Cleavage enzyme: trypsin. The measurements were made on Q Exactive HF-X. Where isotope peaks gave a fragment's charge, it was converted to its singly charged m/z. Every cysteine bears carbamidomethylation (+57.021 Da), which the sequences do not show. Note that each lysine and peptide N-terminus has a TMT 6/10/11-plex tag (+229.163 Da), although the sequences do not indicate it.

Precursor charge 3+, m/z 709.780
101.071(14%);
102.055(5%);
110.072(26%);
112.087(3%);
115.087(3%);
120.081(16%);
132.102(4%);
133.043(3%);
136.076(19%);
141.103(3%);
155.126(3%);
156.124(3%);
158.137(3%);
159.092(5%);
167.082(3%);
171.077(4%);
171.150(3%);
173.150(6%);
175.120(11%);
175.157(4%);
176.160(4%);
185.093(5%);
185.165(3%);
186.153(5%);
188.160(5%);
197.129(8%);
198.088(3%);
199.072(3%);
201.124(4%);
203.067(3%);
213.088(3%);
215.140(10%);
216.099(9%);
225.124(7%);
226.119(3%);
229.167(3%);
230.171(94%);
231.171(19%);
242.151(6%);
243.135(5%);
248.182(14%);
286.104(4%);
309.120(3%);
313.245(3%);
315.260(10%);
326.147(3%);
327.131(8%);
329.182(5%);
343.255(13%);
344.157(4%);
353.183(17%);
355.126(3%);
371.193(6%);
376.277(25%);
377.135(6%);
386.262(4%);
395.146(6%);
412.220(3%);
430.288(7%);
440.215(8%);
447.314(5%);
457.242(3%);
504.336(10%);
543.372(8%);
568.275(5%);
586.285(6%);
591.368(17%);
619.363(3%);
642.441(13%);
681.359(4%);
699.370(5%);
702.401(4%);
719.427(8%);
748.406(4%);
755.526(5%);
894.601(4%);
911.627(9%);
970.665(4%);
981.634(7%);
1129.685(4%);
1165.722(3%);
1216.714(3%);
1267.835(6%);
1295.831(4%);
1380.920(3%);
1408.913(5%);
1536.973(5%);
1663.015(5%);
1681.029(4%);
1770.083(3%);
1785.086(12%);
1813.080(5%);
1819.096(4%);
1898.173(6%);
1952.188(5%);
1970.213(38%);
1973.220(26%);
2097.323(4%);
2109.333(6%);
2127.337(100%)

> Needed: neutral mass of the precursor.
2126.318 Da; that is (m/z − 1.00728) times 3.

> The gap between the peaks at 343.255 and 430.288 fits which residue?
With a residue mass of 87.032, serine (S) matches the gap of 87.033.

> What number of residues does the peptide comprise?
A total of 16 residues.

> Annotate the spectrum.
2127.34 parent
230.17 cleaved tag
376.28 y1
591.37 y4
101.07 Q immonium
642.44 b4
343.26 b1
1785.09 y15
504.34 y3
315.26 a1
911.63 b6
216.10 internal SGA
719.43 y5
543.37 b3
430.29 b2
981.63 b7-NH3
1267.84 a10
1536.97 b12
1408.91 b11
447.31 y2
755.53 b5
1663.02 b14-H2O
329.18 internal LQS
894.60 b6-NH3
344.16 internal QSGA
702.40 y5-NH3
1129.69 y9
1295.83 b10
1681.03 b14
198.09 internal SGA-H2O
1216.71 y10
1380.92 a11
112.09 R-NH3 immonium
1165.72 b9-NH3

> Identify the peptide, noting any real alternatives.
LSLVIRSPSLLQSGAK (very high)

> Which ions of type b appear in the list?
b1, b2, b3, b4, b5, b6, b10, b11, b12 and b14.

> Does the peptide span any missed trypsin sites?
Count: 1. Location: after R6.